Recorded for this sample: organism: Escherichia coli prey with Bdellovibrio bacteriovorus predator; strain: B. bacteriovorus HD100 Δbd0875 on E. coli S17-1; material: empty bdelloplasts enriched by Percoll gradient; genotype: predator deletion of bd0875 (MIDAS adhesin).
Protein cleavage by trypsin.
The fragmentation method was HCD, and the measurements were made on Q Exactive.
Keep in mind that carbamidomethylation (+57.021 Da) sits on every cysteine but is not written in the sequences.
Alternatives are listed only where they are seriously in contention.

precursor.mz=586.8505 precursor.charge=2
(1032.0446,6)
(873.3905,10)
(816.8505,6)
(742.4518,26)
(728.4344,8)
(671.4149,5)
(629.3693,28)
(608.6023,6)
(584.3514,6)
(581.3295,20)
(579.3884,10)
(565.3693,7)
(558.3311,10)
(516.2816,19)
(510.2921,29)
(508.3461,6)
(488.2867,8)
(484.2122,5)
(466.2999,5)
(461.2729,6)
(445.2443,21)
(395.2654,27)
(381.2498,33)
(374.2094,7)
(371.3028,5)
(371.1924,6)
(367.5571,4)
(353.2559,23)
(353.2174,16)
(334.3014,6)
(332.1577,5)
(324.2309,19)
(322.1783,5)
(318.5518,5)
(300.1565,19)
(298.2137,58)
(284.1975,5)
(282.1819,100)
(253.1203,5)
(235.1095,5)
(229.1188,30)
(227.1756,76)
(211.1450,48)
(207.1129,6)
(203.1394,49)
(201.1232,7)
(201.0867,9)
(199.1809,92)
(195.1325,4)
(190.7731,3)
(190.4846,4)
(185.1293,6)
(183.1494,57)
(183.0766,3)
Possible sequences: {"LIAYPIAVEAL": "almost certain, 99%"}
Modified residues: none; Formula: C57H93N11O15; Theoretical neutral mass: 1171.6853 Da; Precursor error: +1.0 ppm; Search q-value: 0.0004; Measured neutral mass: 1171.686 Da; Termini: one end was not made by the enzyme; Stretches of unproven order: V8-E9, A10-L11
Ion assignments: int(PIA) at 282.1819, a2 at 199.1809, b2 at 227.1756, b3 at 298.2137, y2 at 203.1394, int(PIAV) at 381.2498, int(PIAVE) at 510.2921, b7 at 742.4518, int(IAYP) at 445.2443, int(PIAVEA) at 581.3295, int(AVE) at 300.1565, b5 at 558.3311, int(YPI) at 374.2094, b4 at 461.2729, y2-18 at 185.1293, int(AVEA) at 371.1924, int(IAV) at 284.1975, b6 at 671.4149